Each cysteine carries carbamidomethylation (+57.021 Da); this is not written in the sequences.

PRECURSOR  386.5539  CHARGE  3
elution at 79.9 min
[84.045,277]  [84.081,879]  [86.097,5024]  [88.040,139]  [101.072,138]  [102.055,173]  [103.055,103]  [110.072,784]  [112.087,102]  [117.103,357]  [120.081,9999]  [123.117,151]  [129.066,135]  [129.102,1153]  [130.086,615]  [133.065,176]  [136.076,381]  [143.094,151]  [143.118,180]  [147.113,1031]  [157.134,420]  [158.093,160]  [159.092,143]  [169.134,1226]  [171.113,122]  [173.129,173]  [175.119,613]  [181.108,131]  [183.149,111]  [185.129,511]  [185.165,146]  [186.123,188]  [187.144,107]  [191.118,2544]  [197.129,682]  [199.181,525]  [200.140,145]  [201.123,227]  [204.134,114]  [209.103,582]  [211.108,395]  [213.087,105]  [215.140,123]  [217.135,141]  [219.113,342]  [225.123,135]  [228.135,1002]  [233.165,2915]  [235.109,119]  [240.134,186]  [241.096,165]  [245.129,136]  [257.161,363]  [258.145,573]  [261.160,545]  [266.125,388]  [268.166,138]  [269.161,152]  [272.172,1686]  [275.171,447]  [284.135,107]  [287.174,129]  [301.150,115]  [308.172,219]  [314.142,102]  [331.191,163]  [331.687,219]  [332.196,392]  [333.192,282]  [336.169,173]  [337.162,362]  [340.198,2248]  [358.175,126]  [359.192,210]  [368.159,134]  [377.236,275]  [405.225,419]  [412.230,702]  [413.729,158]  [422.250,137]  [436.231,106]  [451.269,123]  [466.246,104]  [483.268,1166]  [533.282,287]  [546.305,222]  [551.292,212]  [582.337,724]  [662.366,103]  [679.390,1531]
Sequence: FIAFPVAHQK
Posterior probability: 99%
Formula: C57H84N14O12; Error: +0.5 ppm; Explained intensity: 79%; Taxon: Caenorhabditis elegans; Observed mass: 1156.640 Da
Matched peaks: 147.113 (y1 +K), 275.171 (y2 +Q), 412.230 (y3 +H), 483.268 (y4 +A), 582.337 (y5 +V), 679.390 (y6 +P), 340.198 (y6(2+)), 413.729 (y7(2+) +F), 261.160 (b2 +FI), 332.196 (b3 +A), 129.102 (y1-18), 130.086 (y1-17), 257.161 (y2-18), 258.145 (y2-17), 466.246 (y4-17), 662.366 (y6-17), 331.687 (y6-17(2+)), 233.165 (a2), 143.118 (internal VA-28), 157.134 (internal IA-28), 169.134 (internal PV-28), 171.113 (internal VA), 181.108 (internal AH-28), 185.129 (internal IA), 191.118 (internal AF-28), 197.129 (internal PV), 209.103 (internal AH), 217.135 (internal FP-28), 219.113 (internal AF), 245.129 (internal FP), 266.125 (internal HQ), 268.166 (internal PVA), 308.172 (internal VAH), 337.162 (internal AHQ), 405.225 (internal PVAH), 436.231 (internal VAHQ), 533.282 (internal PVAHQ), 84.045 (immonium Q-17), 84.081 (immonium K-17), 86.097 (immonium L/I), 101.072 (immonium Q), 110.072 (immonium H), 120.081 (immonium F)

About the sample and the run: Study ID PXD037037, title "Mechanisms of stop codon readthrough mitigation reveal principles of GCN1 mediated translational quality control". The study's record names Caenorhabditis elegans and Homo sapiens. Enzymatic digestion was performed using trypsin. Spectra were acquired by HCD fragmentation; the instrument was Q Exactive HF.